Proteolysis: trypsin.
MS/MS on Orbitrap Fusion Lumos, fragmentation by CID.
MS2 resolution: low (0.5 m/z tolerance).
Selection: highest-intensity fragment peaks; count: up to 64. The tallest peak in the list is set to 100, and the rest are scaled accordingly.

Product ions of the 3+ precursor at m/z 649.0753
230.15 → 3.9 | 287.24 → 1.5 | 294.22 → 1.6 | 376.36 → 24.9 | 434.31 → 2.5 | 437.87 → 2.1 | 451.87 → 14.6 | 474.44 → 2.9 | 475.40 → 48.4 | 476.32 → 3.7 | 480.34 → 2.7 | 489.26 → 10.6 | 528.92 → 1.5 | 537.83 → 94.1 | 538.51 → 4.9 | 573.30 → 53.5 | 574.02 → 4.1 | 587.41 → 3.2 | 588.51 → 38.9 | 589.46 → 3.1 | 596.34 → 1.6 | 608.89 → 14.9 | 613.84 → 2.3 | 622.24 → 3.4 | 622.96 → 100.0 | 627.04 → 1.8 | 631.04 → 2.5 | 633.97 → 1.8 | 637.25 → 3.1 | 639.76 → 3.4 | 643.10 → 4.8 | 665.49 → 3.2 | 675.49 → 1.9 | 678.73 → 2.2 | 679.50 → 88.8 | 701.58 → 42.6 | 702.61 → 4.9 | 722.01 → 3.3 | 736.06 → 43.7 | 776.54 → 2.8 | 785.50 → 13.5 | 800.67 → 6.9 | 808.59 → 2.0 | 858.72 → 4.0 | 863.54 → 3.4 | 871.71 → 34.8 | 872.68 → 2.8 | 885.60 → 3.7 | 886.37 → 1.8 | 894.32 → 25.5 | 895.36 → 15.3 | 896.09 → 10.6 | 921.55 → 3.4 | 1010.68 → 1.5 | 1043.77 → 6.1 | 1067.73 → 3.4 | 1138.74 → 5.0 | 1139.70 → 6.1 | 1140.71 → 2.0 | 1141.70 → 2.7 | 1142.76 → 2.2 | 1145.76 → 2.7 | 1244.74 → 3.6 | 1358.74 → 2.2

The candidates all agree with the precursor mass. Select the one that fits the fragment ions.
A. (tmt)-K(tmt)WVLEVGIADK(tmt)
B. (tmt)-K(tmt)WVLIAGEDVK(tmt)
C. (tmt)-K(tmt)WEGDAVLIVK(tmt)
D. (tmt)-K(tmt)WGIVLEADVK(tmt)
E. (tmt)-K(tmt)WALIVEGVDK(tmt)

(tmt)-K(tmt)WEGDAVLIVK(tmt), choice C. Matched b and y fragment ions: 9 for A, 13 for B, 20 for C, 11 for D and 9 for E.

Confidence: 99%
Assignments: [(376.36, "y1"), (475.40, "y2"), (588.51, "y3"), (701.58, "y4"), (800.67, "y5"), (871.71, "y6"), (1043.77, "y8"), (1358.74, "y10"), (451.87, "b3 2+"), (480.34, "b4 2+"), (537.83, "b5 2+"), (1145.76, "b6"), (573.30, "b6 2+"), (1244.74, "b7"), (622.96, "b7 2+"), (679.50, "b8 2+"), (736.06, "b9 2+"), (785.50, "b10 2+"), (885.60, "b3-NH3"), (776.54, "b10-H2O 2+"), (476.32, "y2 isotope"), (589.46, "y3 isotope"), (702.61, "y4 isotope"), (872.68, "y6 isotope")]